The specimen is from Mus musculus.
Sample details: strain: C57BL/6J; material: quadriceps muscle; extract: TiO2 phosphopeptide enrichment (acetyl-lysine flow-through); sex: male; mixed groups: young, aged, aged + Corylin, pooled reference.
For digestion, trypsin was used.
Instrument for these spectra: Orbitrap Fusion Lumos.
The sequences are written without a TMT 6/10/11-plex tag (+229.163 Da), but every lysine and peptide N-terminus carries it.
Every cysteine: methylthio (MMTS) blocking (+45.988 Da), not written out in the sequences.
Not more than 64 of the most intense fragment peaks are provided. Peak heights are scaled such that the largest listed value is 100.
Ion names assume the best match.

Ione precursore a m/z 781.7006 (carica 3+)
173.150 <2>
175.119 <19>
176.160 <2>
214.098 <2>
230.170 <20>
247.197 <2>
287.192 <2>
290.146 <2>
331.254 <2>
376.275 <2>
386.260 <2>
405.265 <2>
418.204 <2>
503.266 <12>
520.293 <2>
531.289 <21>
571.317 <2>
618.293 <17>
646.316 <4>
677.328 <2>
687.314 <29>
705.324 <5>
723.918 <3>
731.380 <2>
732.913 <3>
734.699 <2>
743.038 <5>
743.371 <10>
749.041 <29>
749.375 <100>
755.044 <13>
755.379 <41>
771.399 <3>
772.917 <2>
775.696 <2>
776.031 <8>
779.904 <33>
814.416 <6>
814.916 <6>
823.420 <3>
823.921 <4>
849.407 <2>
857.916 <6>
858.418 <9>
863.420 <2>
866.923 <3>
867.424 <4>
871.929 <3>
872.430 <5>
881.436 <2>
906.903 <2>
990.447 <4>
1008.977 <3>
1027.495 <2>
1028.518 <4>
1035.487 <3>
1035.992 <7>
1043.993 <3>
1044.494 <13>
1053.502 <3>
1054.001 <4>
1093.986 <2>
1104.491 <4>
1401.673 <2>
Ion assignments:
mz,ion
779.904,y11^2
749.041,precursor-H3PO4^3
687.314,b5-H3PO4
531.289,y4
230.170,tag ion
175.119,y1
618.293,b4
503.266,b3
858.418,b12-H3PO4^2 13C
776.031,precursor-NH3^3
814.916,y12-H3PO4^2 13C
857.916,b12-H3PO4^2
814.416,y12-H3PO4^2
872.430,y13-H3PO4^2 13C
1104.491,y9
990.447,y8
646.316,y5
871.929,y13-H3PO4^2
677.328,b8^2
571.317,b7-H3PO4^2
906.903,b12^2
418.204,y3
290.146,y2
287.192,b1
731.380,y10^2
775.696,precursor-H2O^3
Proposed peptides:
  GTDDS(ph)PKNSQEDLQDR, 0.99
Modifications: phosphorylation on S5
Error: +0.3 ppm
Explained intensity: 48%
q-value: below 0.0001
Measured neutral mass: 2342.080 Da
Residues whose order the peaks leave open: T2-D3, S9-E11